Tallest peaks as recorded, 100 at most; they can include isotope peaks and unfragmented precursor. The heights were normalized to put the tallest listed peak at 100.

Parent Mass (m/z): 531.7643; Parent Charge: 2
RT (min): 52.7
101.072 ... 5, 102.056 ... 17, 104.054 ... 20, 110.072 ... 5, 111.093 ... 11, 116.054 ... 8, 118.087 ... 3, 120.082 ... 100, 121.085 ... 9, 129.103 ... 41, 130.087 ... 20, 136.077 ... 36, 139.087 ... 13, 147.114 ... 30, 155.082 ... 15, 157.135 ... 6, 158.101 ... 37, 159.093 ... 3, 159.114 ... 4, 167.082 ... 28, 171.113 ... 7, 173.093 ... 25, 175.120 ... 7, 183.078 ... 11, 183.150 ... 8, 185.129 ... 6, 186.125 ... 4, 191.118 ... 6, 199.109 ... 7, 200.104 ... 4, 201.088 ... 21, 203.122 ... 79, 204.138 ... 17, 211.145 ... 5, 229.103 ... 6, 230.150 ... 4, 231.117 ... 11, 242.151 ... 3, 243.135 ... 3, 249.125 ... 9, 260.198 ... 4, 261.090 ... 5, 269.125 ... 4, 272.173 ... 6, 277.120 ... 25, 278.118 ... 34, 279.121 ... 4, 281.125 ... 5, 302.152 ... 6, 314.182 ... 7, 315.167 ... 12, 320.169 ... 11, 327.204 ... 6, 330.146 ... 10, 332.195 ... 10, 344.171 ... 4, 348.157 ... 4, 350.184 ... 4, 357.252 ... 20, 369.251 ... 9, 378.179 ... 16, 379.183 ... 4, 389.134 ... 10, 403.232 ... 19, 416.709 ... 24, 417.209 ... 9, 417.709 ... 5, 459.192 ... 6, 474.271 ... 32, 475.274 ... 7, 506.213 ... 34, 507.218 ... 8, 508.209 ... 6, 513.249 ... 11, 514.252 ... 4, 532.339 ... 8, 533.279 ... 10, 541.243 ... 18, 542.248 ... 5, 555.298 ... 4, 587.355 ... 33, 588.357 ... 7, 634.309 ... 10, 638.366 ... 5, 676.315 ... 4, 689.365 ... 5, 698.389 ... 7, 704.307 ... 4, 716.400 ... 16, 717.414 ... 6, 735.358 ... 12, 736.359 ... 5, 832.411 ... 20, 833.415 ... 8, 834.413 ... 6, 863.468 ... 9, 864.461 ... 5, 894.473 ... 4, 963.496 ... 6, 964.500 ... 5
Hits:
1. MVPTKPMC[+57.0215]V - very high
Calculated mass: 1061.5072 Da
Precursor mass error: +6.5 ppm
Bond coverage: 6 of 8
Taxon: Candida albicans
Order taken from the database: M1-V2, P6-M7
Matched peaks:
Imm-M 104.054
y1 118.087
a2 203.122
b2 231.117
y2 278.118
y2 M+1 279.121
PTK internal 327.204
PMC[+57.0215] internal 389.134
y7²⁺ 416.709
y7²⁺ M+1 417.209
y7²⁺ M+2 417.709
y4 506.213
y4 M+1 507.218
PTKPM internal 555.298
y5 634.309
y6 735.358
y6 M+1 736.359
y7 832.411
y7 M+1 833.415
y7 M+2 834.413

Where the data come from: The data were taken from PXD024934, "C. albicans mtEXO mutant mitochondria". The specimen is from Candida albicans. Conditions of this sample: material: isolated mitochondria; extract: FASP trypsin digest. The peptides result from digestion with trypsin. MS/MS on LTQ Orbitrap Elite, fragmentation by HCD.